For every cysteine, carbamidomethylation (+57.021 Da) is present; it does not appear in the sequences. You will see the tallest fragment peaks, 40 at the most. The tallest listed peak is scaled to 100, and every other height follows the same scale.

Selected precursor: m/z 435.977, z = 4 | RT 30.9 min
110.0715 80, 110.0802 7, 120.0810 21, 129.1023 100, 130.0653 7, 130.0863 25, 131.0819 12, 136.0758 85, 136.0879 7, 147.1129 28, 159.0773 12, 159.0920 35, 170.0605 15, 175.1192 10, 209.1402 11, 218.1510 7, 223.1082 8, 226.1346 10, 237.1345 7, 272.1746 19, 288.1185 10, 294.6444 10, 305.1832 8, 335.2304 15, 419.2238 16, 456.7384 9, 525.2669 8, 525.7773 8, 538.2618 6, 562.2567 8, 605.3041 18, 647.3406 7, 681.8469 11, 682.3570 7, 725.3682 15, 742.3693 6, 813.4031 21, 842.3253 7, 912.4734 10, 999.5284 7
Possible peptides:
  KYSAELHVAHWNSAK (confidence 0.99)
Modifications: none; Molecular formula: C79H117N23O22; Monoisotopic mass: 1739.8744 Da; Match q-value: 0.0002; From protein: Carbonic anhydrase 1 (CA1, P00915); Organism: Homo sapiens; Observed mass: 1739.879 Da; Termini: one end was not made by the enzyme; Order taken from the database: A4-L6
What each peak is: 129.1023: y1-H2O, 136.0758: imm Y, 110.0715: imm H, 159.0920: imm W, 147.1129: y1, 130.0863: y1-NH3, 813.4031: y7, 605.3041: y5, 419.2238: y4, 725.3682: y13 2+, 131.0819: int SA-CO, 159.0773: int SA, 209.1402: int HV-CO, 681.8469: y12 2+, 912.4734: y8, 288.1185: int SAE, 294.6444: y5-NH3 2+, 456.7384: y8 2+, 305.1832: y3, 525.2669: y9 2+, 562.2567: b5-NH3, 237.1345: int HV, 218.1510: y2, 999.5284: b9, 742.3693: y6, 538.2618: y14 3+

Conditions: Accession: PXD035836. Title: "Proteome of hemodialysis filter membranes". Species of origin: Homo sapiens. Recorded for this sample: material: hemodialysis membrane eluate; clinical group: end stage renal disease; treatment: hemodialysis; extract: chaotropic buffer elution; time: day 5; method: Orbitrap Exploris 480 with FAIMS. The protein sample was treated with trypsin for digestion. Fragmentation method: HCD.